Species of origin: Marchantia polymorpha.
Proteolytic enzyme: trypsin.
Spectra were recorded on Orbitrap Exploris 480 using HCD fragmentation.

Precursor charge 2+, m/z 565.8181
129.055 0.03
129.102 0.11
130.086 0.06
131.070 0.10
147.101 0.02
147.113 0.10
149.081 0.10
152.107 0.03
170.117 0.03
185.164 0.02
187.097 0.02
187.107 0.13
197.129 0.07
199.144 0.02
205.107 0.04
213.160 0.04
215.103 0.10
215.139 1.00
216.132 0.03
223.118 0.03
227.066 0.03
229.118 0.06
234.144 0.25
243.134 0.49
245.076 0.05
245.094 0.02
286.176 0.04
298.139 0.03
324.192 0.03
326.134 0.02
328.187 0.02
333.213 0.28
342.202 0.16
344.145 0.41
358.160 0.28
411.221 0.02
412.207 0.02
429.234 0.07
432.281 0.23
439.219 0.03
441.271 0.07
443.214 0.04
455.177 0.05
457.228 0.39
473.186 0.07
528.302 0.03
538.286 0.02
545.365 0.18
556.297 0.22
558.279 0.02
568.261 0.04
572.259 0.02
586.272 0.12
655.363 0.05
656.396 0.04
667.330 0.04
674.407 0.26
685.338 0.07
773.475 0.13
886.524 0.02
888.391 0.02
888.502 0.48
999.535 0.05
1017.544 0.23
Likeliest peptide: LEDVEIVVSK (prob. 0.99)
Modified residues: none
Calculated monoisotopic mass: 1129.6231 Da
Precursor error: -1.2 ppm
Explained intensity: 84%
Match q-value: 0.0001
Order not shown by the fragments: none
Peak labels: a2 215.139; b2 243.134; y8 888.502; internal EDV 344.145; b4 457.228; b3 358.160; y3 333.213; y6 674.407; y2 234.144; y9 1017.544; y4 432.281; y5 545.365; internal VEI 342.202; internal VS 187.107; y7 773.475; b5 586.272; y1-H2O 129.102; y1 147.113; internal DV 215.103; internal VEIV 441.271; internal EDVE 473.186; a4 429.234; y1-NH3 130.086; internal VE 229.118; internal ED 245.076; y9-H2O 999.535; y6-H2O 656.396; b5-H2O 568.261; internal IV 213.160; internal VVS 286.176; b4-H2O 439.219; internal ED-H2O 227.066; internal VEI-H2O 324.192; y2-H2O 216.132; internal EDV-H2O 326.134; a5 558.279; internal VV 199.144; internal IV-CO 185.164